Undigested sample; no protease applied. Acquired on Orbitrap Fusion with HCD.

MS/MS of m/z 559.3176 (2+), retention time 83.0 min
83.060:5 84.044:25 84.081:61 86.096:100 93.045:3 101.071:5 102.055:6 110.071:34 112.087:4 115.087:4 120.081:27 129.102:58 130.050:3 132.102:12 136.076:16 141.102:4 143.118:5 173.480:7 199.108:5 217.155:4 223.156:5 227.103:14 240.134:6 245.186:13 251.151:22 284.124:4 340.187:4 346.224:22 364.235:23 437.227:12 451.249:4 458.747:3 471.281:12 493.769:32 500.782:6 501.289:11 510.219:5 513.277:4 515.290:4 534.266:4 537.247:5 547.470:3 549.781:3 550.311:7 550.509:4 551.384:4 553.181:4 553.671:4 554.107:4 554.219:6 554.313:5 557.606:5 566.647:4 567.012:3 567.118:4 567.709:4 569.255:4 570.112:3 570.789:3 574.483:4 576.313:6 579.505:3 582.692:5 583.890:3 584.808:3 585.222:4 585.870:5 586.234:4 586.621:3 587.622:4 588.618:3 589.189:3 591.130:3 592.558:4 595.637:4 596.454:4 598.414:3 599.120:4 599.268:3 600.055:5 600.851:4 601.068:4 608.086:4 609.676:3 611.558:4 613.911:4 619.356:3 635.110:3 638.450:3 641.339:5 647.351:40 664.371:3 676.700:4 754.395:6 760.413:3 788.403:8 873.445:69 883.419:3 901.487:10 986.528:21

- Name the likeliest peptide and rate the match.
  HLIPDAPELI
Chance of being right: 99%
Other contenders: none

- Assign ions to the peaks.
  - Imm-E-H2O, 84.044
- Imm-L/I, 86.096
- Imm-E, 102.055
- Imm-H, 110.071
- y(1), 132.102
- int. PE-CO, 199.108
- a(2), 223.156
- int. PE, 227.103
- y(2), 245.186
- b(2), 251.151
- int. PDA, 284.124
- int. PEL, 340.187
- b(3)-H2O, 346.224
- b(3), 364.235
- b(8)^2, 437.227
- y(4), 471.281
- b(9)^2, 493.769
- int. PDAPE, 510.219
- parent-H2O^2, 550.311
- b(5), 576.313
- a(6), 619.356
- b(6), 647.351
- y(7), 754.395
- b(8), 873.445
- b(9), 986.528

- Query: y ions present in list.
  y1, y2, y4 and y7.

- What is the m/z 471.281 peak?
  At m/z 471.281: y(4), corresponding to the last 4 residues (PELI), charge 1+.

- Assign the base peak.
  The identity of the m/z 86.096 peak is Imm-L/I: the immonium ion of leucine or isoleucine.